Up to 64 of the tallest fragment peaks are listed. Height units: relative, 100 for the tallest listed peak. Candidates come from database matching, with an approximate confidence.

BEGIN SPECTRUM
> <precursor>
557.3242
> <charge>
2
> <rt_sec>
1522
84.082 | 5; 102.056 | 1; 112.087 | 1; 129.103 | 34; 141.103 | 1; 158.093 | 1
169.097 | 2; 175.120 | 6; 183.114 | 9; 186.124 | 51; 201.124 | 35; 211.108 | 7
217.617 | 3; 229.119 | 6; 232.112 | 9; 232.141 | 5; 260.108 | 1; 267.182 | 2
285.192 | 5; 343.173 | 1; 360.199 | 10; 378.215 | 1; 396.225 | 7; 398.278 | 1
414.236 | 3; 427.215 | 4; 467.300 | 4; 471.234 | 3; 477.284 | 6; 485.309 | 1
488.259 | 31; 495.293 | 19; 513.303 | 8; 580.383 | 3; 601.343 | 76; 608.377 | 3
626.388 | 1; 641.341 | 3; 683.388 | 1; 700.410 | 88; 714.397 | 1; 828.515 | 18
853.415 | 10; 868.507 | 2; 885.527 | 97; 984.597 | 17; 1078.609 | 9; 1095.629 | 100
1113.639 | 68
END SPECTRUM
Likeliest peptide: EVGKVIQQGR
Confidence in the match: firm
Competing matches: none
Chemical formula: C47H84N16O15
Error: +3.3 ppm
Intensity explained: 72%
Taxon: Homo sapiens
Neutral mass: 1112.634 Da
Stretches of unproven order: G3-K4
What each peak is: 84.08 Imm-K-NH3; 102.06 a1; 112.09 Imm-R-NH3; 158.09 y1-NH3; 175.12 y1; 186.12 internal GK; 201.12 a2; 211.11 b2-H2O; 229.12 b2; 232.14 y2; 285.19 internal VGK; 343.17 y3-NH3; 360.20 y3; 396.23 b4-H2O; 398.28 internal GKVI; 414.24 b4; 471.23 y4-NH3; 485.31 a5; 488.26 y4; 495.29 b5-H2O; 513.30 b5; 601.34 y5; 608.38 b6-H2O; 626.39 b6; 683.39 y6-NH3; 700.41 y6; 868.51 y8-NH3; 885.53 y8; 984.60 y9; 1113.64 parent

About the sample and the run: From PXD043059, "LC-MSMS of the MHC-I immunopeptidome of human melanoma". Source species: Homo sapiens. Recorded for this sample: extract: MHC class I immunoprecipitated peptides. Enzyme: none (no digestion step). Spectra from orbitrap.